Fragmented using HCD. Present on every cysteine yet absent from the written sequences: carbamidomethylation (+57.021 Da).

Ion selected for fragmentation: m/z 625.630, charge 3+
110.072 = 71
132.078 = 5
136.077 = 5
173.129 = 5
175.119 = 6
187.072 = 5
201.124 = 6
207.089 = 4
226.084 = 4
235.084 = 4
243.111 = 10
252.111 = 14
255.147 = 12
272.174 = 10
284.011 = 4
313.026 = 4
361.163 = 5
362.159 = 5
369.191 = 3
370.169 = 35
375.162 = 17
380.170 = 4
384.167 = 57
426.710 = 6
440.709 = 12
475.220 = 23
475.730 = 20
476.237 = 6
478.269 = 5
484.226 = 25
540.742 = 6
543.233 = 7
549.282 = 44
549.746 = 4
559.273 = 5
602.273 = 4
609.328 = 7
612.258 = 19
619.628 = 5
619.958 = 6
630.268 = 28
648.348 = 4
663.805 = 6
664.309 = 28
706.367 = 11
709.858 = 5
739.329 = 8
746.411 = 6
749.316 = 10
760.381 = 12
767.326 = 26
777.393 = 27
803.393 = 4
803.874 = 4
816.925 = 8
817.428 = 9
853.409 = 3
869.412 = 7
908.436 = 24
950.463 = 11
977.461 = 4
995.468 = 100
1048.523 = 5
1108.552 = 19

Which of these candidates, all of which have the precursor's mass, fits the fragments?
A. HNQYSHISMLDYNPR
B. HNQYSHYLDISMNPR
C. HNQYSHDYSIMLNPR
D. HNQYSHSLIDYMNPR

Best fit: A
Series b and y, matched ions: 19 for A, 10 for B, 10 for C and 12 for D.

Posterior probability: 0.99
Explained peaks:
H immonium	110.072
Y immonium	136.077
IS-CO internal	173.129
y_1	175.119
IS internal	201.124
b_2-NH3	235.084
NQ internal	243.111
b_2	252.111
y_2-NH3	255.147
y_2	272.174
b_3-H2O	362.159
y_3-NH3	369.191
b_6-H2O 2+	375.162
b_3	380.170
b_6 2+	384.167
b_7 2+	440.709
b_8-H2O 2+	475.220
b_8 2+	484.226
b_9-H2O 2+	540.742
b_4	543.233
y_4	549.282
b_9 2+	549.746
a_5	602.273
b_5-H2O	612.258
precursor-H2O 3+	619.628
precursor-NH3 3+	619.958
b_5	630.268
b_11 2+	663.805
y_5	664.309
a_6	739.329
b_6-H2O	749.316
b_6	767.326
y_6	777.393
y_13-NH3 2+	803.874
y_14 2+	869.412
y_7	908.436
y_8-H2O	977.461
y_8	995.468
y_9	1108.552